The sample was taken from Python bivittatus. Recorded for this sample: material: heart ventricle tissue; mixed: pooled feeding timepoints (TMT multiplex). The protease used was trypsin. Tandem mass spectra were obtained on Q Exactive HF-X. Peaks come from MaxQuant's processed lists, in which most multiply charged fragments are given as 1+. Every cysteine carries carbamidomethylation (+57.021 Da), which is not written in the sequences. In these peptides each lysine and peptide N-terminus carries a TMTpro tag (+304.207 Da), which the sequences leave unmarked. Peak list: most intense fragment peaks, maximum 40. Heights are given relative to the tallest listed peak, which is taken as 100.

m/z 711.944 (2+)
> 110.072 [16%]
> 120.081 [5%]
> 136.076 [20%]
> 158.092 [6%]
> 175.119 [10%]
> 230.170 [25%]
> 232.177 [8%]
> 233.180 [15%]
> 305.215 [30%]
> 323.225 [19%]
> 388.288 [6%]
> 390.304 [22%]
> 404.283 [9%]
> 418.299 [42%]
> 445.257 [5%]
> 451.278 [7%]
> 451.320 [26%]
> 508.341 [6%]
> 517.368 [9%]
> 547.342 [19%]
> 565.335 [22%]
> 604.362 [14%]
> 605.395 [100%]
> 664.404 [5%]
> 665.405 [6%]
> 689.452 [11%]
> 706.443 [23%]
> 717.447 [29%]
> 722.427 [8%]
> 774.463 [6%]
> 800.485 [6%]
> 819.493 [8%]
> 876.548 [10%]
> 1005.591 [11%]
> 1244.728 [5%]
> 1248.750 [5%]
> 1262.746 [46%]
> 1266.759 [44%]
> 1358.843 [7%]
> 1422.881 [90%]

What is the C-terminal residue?
That is lysine (K).

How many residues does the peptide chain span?
8 residues long.

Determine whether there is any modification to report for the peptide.
No modification to report.

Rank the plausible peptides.
1) IEGLTPGK, 99%

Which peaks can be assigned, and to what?
y3 (605.395) | parent (1422.881) | b1 (418.299) | whole tag (305.215) | b4 (717.447) | y1 (451.320) | y4 (706.443) | a1 (390.304) | b2 (547.342) | b3 (604.362) | y7 (1005.591) | a4 (689.452) | y6 (876.548) | b5-H2O (800.485) | y2 (508.341)

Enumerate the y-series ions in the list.
y1, y2, y3, y4, y6 and y7.

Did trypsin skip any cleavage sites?
There are none.

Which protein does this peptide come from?
Superoxide dismutase [Cu-Zn] (SOD1, A0A9F2QB32), residues 40 to 47.